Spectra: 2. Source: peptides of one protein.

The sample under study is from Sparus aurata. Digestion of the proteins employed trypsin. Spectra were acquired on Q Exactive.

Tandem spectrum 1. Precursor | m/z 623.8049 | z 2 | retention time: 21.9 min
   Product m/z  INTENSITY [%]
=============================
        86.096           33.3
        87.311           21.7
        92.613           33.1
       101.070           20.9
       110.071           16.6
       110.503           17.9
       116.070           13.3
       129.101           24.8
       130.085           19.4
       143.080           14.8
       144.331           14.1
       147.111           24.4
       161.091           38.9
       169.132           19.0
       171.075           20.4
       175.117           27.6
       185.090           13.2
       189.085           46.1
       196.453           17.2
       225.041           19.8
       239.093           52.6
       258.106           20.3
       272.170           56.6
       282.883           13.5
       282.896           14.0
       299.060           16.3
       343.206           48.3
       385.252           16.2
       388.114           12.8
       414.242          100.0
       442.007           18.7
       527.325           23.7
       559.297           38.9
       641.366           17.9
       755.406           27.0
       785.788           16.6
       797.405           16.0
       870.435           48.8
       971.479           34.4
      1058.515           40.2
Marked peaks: y1 at 175.12; y2 at 272.17; y3 at 343.21; y4 at 414.24; y5 at 527.33; y6 at 641.37; y7 at 755.41; y8 at 870.44; y9 at 971.48; y10 at 1058.52; b2 at 189.09; b2-18 at 171.08; b3-18 at 258.11; a2 at 161.09; int AA at 143.08; Imm-L/I at 86.10
Ranking:
  TSSTDNNIAAPR 99%

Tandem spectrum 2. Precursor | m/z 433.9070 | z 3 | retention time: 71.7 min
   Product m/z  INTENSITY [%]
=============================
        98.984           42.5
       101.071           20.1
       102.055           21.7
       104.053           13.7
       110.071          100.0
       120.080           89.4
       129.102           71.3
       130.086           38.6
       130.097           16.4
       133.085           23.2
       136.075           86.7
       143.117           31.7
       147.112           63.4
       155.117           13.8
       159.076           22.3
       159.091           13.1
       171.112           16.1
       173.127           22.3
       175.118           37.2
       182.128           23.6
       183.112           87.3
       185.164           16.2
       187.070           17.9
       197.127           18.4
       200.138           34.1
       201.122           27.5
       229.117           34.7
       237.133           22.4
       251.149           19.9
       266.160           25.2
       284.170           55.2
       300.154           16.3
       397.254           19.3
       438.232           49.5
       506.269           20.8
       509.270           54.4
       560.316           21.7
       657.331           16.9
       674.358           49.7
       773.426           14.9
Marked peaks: y1 at 147.11; y2 at 284.17; y3 at 397.25; y4 at 560.32; y5 at 674.36; y6 at 773.43; y1-18 at 129.10; y1-17 at 130.09; y2-18 at 266.16; y5-17 at 657.33; b4-18 at 438.23; b5-18 at 509.27; a1 at 101.07; a2 at 200.14; int AV-28 at 143.12; int DA-28 at 159.08; int AV at 171.11; int DA at 187.07; int LD-28 at 201.12; int LD at 229.12; int LH at 251.15; int LDA at 300.15; Imm-H at 110.07; Imm-Y at 136.08
Ranking:
  QVLDAVNYLHK 99%

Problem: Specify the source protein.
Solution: Calcium/calmodulin-dependent protein kinase 1Da (CAMK1D, A0A671XL04).

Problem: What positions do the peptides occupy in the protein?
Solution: QVLDAVNYLHK (129-139), TSSTDNNIAAPR (379-390).

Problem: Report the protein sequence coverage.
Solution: In residues: 23 of 433, or 5%.